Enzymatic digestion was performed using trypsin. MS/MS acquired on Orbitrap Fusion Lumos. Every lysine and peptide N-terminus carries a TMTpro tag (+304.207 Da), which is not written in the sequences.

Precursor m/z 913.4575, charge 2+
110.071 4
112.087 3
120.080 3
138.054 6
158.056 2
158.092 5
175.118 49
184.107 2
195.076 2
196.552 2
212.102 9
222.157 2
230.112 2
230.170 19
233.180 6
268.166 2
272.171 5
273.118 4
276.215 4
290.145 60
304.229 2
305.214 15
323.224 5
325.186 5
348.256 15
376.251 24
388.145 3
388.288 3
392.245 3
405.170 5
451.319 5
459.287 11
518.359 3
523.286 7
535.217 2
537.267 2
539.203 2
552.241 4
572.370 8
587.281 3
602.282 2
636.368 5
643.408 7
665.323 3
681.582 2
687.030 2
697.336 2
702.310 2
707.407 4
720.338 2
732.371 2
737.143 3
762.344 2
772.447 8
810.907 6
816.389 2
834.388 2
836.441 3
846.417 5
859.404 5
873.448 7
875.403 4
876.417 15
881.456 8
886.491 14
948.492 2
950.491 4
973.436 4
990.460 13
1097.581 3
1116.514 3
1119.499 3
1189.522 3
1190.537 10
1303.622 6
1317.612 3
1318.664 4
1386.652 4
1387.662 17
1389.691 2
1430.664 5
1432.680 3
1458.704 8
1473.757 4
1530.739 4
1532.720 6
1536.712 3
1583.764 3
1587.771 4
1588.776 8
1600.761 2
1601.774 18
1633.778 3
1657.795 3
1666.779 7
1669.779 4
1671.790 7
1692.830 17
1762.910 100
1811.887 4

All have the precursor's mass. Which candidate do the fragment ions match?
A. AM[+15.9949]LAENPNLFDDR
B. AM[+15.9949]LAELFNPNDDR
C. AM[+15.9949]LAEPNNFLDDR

Answer A: AM[+15.9949]LAENPNLFDDR. Matching b and y ions: 16 for A, 12 for B and 13 for C.

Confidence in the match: 99%
Annotated peaks: {"y1": 175.118, "y2": 290.145, "y3": 405.170, "y4": 552.241, "y5": 665.323, "y7": 876.417, "y8": 990.460, "y9": 1119.499, "y10": 1190.537, "y11": 1303.622, "b1": 376.251, "b2": 523.286, "b3": 636.368, "b4": 707.407, "b5": 836.441, "b6": 950.491, "y1-NH3": 158.092, "y2-NH3": 273.118, "y3-NH3": 388.145, "y4-NH3": 535.217, "y6-NH3": 762.344, "y8-NH3": 973.436, "y12-CH4SO": 1386.652, "b2-CH4SO": 459.287, "b3-CH4SO": 572.370, "b4-CH4SO": 643.408, "b5-CH4SO": 772.447, "b6-CH4SO": 886.491, "b8-CH4SO": 1097.581, "b12-H2O": 1633.778, "a1": 348.256, "prec-CH4SO^2": 881.456, "internal PNL": 325.186, "internal PNLFD": 587.281, "internal PNLFDD": 702.310, "R-NH3 immonium": 112.087, "F immonium": 120.080, "intact tag": 305.214}